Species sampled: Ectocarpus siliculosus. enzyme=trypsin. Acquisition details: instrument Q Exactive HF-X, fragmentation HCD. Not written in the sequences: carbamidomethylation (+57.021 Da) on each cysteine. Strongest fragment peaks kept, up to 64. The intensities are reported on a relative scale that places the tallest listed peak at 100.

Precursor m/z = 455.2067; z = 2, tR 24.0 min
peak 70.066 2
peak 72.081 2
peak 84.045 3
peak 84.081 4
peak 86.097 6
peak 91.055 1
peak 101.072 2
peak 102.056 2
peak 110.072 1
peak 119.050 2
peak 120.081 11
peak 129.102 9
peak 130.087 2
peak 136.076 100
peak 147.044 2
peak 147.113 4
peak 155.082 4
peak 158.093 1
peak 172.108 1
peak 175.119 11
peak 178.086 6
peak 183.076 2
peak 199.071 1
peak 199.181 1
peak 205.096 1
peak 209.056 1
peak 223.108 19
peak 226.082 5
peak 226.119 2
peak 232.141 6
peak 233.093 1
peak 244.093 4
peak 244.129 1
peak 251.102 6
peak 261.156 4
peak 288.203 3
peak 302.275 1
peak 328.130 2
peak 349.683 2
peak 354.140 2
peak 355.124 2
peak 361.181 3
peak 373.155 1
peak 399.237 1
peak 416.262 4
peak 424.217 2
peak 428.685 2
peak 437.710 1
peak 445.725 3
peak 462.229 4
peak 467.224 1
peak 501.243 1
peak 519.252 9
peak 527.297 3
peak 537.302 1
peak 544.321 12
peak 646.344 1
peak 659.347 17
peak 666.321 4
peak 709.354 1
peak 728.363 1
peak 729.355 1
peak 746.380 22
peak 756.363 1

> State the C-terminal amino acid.
Residue: arginine (R).

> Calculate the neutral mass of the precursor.
908.399 Da, where the mass equals 2 times (m/z − 1.00728).

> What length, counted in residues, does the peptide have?
Its length is 8 residues.

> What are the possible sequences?
ENFGTEGR
Estimated probability: 99%
Other contenders: none

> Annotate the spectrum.
223.108 = y4-NH3 2+ | 120.081 = imm(F) | 175.119 = y1 | 519.252 = y5 | 232.141 = y2 | 226.082 = b2-H2O | 244.093 = b2 | 666.321 = y6 | 462.229 = y4 | 361.181 = y3 | 84.045 = imm(E-H2O) | 102.056 = a1 | 158.093 = y1-NH3 | 501.243 = y5-H2O | 373.155 = b3-H2O
Likely co-fragmented peptide: YSDQQLR, charge 2, m/z 455.22; its peaks: 251.102 = b2 | 288.203 = y2 | 416.262 = y3 | 544.321 = y4 | 659.347 = y5 | 746.380 = y6